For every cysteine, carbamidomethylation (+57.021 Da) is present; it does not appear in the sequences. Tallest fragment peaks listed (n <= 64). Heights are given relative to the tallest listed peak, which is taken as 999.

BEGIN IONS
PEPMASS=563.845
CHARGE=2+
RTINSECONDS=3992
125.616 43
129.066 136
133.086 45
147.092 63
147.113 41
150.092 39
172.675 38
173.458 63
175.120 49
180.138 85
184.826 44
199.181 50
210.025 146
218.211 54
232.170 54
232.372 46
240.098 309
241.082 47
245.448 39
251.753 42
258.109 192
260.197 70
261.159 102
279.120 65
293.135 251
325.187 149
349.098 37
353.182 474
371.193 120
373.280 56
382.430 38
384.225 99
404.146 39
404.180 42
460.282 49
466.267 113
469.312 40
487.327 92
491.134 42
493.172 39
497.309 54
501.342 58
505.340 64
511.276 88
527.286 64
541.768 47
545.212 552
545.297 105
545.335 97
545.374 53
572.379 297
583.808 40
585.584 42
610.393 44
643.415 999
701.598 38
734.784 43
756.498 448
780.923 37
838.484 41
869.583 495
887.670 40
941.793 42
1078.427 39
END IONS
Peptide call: EQLIAAQILK, firm, 99%
Modified residues: none
Elemental formula: C51H91N13O15
Monoisotopic mass: 1125.6758 Da
Explained intensity: 52%
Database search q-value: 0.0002
From protein: UvrABC system protein A (uvrA, A0A916P3U0)
Protein positions: 454-463
Organism: Dehalococcoides mccartyi
Measured neutral mass: 1125.675 Da
Peak identities:
- 147.113: y1
- 260.197: y2
- 373.280: y3
- 501.342: y4
- 572.379: y5
- 643.415: y6
- 756.498: y7
- 869.583: y8
- 258.109: b2
- 371.193: b3
- 240.098: b2-H2O
- 241.082: b2-NH3
- 353.182: b3-H2O
- 466.267: b4-H2O
- 384.225: int IAAQ

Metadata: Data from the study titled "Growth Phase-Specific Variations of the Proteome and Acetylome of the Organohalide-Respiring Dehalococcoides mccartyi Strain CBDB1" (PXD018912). Species sampled: Dehalococcoides mccartyi CBDB1. Conditions of this sample: strain: CBDB1; material: cells; medium: carbonate-buffered synthetic medium with acetate, hydrogen and 1,2,3-trichlorobenzene. Proteins were digested with trypsin.